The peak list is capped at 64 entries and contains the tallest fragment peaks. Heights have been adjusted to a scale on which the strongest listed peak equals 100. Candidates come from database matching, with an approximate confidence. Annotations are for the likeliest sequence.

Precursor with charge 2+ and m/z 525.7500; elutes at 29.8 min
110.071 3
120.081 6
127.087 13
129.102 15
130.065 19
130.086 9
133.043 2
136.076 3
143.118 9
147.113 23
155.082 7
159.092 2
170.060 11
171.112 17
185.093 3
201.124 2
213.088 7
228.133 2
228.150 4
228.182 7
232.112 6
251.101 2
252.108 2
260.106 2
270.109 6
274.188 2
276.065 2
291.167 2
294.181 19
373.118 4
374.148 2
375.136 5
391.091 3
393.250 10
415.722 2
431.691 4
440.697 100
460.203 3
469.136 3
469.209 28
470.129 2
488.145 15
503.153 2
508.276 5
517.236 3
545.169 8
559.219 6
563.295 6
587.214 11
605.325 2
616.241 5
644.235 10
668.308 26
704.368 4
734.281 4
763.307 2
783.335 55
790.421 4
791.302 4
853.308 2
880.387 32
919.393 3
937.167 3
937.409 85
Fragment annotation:
147.113 y1 +K
294.181 y2 +F
393.250 y3 +V
508.276 y4 +D
668.308 y5 +C(+57.02)
783.335 y6 +D
880.387 y7 +P
440.697 y7^2+
937.409 y8 +G
469.209 y8^2+
171.112 b2 +IG
129.102 y1-18
130.086 y1-17
431.691 y7-18^2+
919.393 y8-18
460.203 y8-18^2+
143.118 a2
517.236 parent-17^2+
127.087 internal-GP-28
155.082 internal-GP
185.093 internal-PD-28
213.088 internal-PD
270.109 internal-GPD
276.065 internal-DC(+57.02)
373.118 internal-PDC(+57.02)
375.136 internal-C(+57.02)DV
391.091 internal-DC(+57.02)D
488.145 internal-PDC(+57.02)D
587.214 internal-PDC(+57.02)DV
734.281 internal-PDC(+57.02)DVF
120.081 Imm-F
133.043 Imm-C(cam)
Proposed sequence: IGPDC(+57.02)DVFK
Estimated confidence: 99%
Precursor error: +0.3 ppm | Matched intensity: 80% | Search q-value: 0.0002 | Order not shown by the fragments: none

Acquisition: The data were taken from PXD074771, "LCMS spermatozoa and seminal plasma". Origin (species): Equus caballus. The sample: material: spermatozoa (semen pellet). Cleaved with trypsin. Instrument = Q Exactive HF; fragmentation = HCD.